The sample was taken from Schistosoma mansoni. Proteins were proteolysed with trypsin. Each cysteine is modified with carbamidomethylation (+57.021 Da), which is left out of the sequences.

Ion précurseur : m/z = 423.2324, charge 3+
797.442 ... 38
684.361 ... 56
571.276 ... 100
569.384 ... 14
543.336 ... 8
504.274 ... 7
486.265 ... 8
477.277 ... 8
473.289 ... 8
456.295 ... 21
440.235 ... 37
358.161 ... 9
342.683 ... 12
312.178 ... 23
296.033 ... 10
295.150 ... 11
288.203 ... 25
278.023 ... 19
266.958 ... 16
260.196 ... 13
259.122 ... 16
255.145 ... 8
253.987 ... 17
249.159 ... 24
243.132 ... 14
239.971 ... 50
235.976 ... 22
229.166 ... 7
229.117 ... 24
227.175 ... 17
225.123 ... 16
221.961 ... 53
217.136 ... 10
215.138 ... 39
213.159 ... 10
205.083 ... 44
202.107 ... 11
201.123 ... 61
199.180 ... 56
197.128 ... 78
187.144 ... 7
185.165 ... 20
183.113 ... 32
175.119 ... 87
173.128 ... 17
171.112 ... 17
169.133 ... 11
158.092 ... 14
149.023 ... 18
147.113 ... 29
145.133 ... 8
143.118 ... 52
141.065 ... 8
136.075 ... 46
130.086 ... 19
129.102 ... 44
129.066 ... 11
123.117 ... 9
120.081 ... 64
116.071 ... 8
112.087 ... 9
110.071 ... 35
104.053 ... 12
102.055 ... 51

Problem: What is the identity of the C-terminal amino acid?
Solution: Arginine, written R.

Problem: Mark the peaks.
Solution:
y4+	571.276
y1+	175.119
y5+	684.361
a1+	102.055
a2+	215.138
y6+	797.442
y3+	440.235
immonium H	110.071
y2+	312.178
b2-H2O+	225.123
b2+	243.132
y1-NH3+	158.092
immonium M	104.053
y5++	342.683
y2-NH3+	295.150
immonium R-NH3	112.087
y8-H2O++	504.274

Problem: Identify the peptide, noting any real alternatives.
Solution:
#1 ELEVLLMQHR, probability 0.99

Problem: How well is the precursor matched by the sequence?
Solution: That is an error of -0.1 ppm, since the calculated m/z is 423.2324.

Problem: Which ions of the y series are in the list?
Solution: y1, y2, y3, y4, y5 and y6.